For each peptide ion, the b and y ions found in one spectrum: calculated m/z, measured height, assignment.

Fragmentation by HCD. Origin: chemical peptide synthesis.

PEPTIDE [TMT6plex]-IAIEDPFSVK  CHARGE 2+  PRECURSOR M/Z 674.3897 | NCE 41
147.11 : 20 (y1)
246.18 : 8 (y2)
333.21 : 13 (y3)
343.25 : 19 (b1)
414.29 : 29 (b2)
480.28 : 4 (y4)
527.38 : 23 (b3)
577.33 : 15 (y5)
656.42 : 20 (b4)
771.45 : 100 (b5)
868.50 : 4 (b6)
1015.57 : 3 (b7)
1102.60 : 2 (b8)

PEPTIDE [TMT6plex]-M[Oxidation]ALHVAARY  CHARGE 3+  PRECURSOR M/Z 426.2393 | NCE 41
182.08 : 4 (y1)
338.18 : 5 (y2)
349.70 : 5 (b4 2+)
358.70 : 10 (y6 2+)
377.21 : 50 (b1)
399.23 : 4 (b5 2+)
409.22 : 13 (y3)
448.24 : 69 (b2)
450.76 : 1 (y8 2+)
480.26 : 100 (y4)
561.33 : 34 (b3)
579.32 : 92 (y5)
698.39 : 2 (b4)
716.38 : 18 (y6)
829.47 : 3 (y7)
900.51 : 1 (y8)

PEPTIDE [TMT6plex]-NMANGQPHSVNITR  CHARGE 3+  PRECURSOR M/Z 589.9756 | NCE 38
175.12 : 33 (y1)
276.17 : 6 (y2)
344.21 : 33 (b1)
389.25 : 4 (y3)
413.73 : 28 (y7 2+)
462.26 : 16 (y8 2+)
475.25 : 46 (b2)
503.29 : 17 (y4)
540.27 : 5 (b8 2+)
546.29 : 55 (b3)
583.78 : 6 (b9 2+)
602.36 : 26 (y5)
660.33 : 32 (b4)
689.39 : 100 (y6)
717.36 : 46 (b5)
826.45 : 35 (y7)
845.41 : 53 (b6)
923.51 : 65 (y8)
1108.59 : 3 (y10)

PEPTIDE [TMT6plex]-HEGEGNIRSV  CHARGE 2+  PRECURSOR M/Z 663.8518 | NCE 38
205.12 : 16 (y2)
361.22 : 14 (y3)
367.23 : 71 (b1)
370.18 : 20 (b5 2+)
427.20 : 100 (b6 2+)
474.30 : 15 (y4)
483.75 : 13 (b7 2+)
496.27 : 73 (b2)
553.29 : 43 (b3)
561.80 : 65 (b8 2+)
605.31 : 15 (b9 2+)
645.37 : 63 (y6)
682.34 : 50 (b4)
831.43 : 96 (y8)
853.40 : 83 (b6)
960.47 : 85 (y9)
966.48 : 33 (b7)